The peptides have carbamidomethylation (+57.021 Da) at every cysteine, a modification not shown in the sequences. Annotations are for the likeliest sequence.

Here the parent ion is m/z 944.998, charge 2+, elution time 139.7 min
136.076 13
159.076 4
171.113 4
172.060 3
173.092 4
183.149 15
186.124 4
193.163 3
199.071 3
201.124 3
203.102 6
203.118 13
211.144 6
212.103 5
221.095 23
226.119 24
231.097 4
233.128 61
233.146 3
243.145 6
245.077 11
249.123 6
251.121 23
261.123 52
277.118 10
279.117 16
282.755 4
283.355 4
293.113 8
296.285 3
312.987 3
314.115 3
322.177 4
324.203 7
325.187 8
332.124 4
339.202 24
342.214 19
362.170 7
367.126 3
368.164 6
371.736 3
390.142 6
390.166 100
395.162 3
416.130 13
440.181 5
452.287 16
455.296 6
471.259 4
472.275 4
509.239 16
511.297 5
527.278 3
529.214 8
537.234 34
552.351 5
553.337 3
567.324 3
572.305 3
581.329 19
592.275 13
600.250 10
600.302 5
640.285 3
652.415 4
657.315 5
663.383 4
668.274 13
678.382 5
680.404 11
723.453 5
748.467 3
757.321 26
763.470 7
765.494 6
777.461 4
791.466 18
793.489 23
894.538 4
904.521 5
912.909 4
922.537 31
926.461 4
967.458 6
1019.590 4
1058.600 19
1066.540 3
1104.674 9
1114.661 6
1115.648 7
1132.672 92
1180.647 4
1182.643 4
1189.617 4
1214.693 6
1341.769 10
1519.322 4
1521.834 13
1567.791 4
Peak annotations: 221.095: y2 +MA, 368.164: y3 +F, 757.321: y6 +PYE, 967.458: y8 +PI, 243.145: b2 +KN, 342.214: b3 +V, 567.324: b5 +PQ, 680.404: b6 +L, 793.489: b7 +L, 922.537: b8 +E, 1019.590: b9 +P, 1132.672: b10 +I, 1521.834: b13 +PYE, 226.119: b2-NH3, 324.203: b3-H2O, 325.187: b3-NH3, 663.383: b6-NH3, 904.521: b8-H2O, 1114.661: b10-H2O, 1115.648: b10-NH3, 652.415: a6, 765.494: a7, 894.538: a8, 1104.674: a10, 339.202: internal-PQL, 390.166: internal-PYE, 440.181: internal-YEF, 452.287: internal-PQLL, 471.259: internal-PIPY, 537.234: internal-PYEF, 581.329: internal-PQLLE, 600.302: internal-PIPYE, 668.274: internal-PYEFM, 678.382: internal-PQLLEP, 136.076: immonium Y
Likeliest peptide: KNVPQLLEPIPYEFMA
Estimated probability: 0.99
Runners-up: -
Mods: none
Intensity explained: 53%
Bond coverage: 10 of 15
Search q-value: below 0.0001
Source protein: Large ribosomal subunit protein eL21 (rpl21, A0A8C4DNT6)
Organism: Dicentrarchus labrax
Neutral mass: 1887.981 Da
Order taken from the database: K1-N2, P4-Q5, P11-E13, M15-A16

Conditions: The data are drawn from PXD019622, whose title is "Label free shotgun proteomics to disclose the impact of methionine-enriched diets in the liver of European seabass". The material is from Dicentrarchus labrax. Experimental condition: material: liver; time: 85 days of feeding. The digest was prepared with trypsin. The peptides were measured on Q Exactive.